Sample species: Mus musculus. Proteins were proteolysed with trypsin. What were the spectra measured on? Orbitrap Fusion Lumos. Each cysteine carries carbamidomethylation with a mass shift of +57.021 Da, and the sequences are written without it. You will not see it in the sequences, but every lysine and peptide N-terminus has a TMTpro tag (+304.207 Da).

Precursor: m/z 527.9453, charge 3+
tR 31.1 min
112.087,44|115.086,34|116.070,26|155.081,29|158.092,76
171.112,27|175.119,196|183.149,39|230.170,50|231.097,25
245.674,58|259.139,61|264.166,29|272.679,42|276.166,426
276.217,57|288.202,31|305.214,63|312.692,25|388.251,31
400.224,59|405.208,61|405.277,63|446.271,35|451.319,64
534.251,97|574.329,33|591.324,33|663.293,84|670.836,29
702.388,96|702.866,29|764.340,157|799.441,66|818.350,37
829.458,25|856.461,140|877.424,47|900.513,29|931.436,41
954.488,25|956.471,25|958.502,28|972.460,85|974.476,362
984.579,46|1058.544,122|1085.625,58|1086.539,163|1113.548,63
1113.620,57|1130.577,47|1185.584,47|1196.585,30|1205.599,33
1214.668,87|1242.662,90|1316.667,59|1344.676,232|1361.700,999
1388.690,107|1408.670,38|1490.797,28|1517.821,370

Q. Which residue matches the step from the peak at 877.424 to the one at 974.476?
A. With a residue mass of 97.053, proline (P) matches the gap of 97.052.

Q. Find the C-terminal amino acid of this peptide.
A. Arginine, i.e. R.

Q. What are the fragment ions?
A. 276.166 y2, 974.476 y8, 175.119 y1, 764.340 y6, 534.251 y4, 1242.662 b8-64, 663.293 y5, 158.092 y1-17, 305.214 cleaved tag, 1113.548 y9-17, 259.139 y2-17, 405.208 y3, 1113.620 b7-64, 877.424 y7, 1130.577 y9, 984.579 b6-64, 112.087 imm R-17, 591.324 b2-17, 956.471 y8-18

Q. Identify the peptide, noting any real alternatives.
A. M[+15.9949]RPLTEEETR (prob. 99%)